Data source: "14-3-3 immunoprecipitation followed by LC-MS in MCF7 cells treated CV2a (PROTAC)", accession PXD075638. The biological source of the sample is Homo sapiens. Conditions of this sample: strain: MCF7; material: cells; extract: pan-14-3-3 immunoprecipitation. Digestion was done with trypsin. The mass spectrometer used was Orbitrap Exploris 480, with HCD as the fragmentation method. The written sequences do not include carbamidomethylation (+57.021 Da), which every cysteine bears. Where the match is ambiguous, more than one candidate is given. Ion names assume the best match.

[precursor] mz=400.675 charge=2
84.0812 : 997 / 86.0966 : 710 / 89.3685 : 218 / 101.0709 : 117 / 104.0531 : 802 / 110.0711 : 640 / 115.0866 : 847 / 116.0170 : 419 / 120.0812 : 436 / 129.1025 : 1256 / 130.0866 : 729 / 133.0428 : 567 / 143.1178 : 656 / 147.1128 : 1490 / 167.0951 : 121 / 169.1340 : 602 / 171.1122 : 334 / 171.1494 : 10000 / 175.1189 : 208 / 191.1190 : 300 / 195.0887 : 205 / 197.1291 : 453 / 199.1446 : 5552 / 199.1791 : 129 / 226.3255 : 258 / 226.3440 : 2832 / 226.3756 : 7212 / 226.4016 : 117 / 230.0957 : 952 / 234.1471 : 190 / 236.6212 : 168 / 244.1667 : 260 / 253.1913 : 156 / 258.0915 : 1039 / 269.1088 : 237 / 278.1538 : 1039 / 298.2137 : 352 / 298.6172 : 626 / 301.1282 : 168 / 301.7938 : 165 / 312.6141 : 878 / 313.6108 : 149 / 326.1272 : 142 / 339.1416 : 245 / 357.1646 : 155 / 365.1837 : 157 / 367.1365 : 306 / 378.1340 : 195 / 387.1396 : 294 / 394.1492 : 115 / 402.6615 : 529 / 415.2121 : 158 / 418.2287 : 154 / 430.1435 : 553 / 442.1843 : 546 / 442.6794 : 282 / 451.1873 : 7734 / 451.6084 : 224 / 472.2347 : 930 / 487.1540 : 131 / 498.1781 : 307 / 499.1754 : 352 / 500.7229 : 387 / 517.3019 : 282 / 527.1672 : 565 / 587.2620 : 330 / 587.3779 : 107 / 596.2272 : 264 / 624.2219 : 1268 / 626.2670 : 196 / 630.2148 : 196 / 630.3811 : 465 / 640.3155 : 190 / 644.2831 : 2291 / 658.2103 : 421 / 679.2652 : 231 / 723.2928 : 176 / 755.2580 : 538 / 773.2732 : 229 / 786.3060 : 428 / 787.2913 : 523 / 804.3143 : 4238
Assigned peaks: 147.1128 -> y1 +K; 234.1471 -> y2 +S; 365.1837 -> y3 +M; 640.3155 -> y6 +GAF; 129.1025 -> y1-18; 130.0866 -> y1-17; 133.0428 -> a1; 84.0812 -> imm. K-17; 104.0531 -> imm. M; 120.0812 -> imm. F
Match: CGAFMSK
P(correct): 0.90
Other candidates: none in contention
Calculated monoisotopic mass: 799.3357 Da; Explained intensity: 10%; From protein: Inositol 1,4,5-trisphosphate-gated calcium channel ITPR2 (ITPR2, Q14571); Stretches of unproven order: G2-F4